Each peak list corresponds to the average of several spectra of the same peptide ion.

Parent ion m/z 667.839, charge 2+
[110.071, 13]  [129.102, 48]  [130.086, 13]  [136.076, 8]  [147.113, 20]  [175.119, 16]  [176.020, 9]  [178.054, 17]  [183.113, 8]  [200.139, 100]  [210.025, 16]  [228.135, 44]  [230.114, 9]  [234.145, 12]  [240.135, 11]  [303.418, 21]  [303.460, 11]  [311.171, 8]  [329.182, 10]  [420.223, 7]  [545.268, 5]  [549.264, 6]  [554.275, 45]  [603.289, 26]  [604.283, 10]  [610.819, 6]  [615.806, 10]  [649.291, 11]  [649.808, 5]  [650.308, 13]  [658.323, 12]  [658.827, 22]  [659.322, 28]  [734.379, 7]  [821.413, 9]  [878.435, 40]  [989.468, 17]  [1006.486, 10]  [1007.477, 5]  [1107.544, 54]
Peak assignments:
- a2+, 200.139
- y10+, 1107.544
- y1-H2O+, 129.102
- y10++, 554.275
- b2+, 228.135
- y8+, 878.435
- p-NH3++, 659.322
- p-H2O++, 658.827
- y1+, 147.113
- y9-NH3+, 989.468
- y1-NH3+, 130.086
- b7+, 658.323
- y2+, 234.145
- y9+, 1006.486
- b3+, 329.182
- TQ internal, 230.114
- y7+, 821.413
- b3-H2O+, 311.171
- y6+, 734.379
- y3+, 420.223
- y4+, 549.264
- y11++, 610.819
- y10-H2O++, 545.268
- y9+ 13C, 1007.477
Ranked matches:
- NITQGSGKEWSK	very strong, 99%
Modifications: none
Calculated mass: 1333.6626 Da
Intensity explained: 73%
Order not shown by the fragments: none

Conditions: In terms of species, the sample is from Escherichia coli. Fragmentation was carried out by HCD.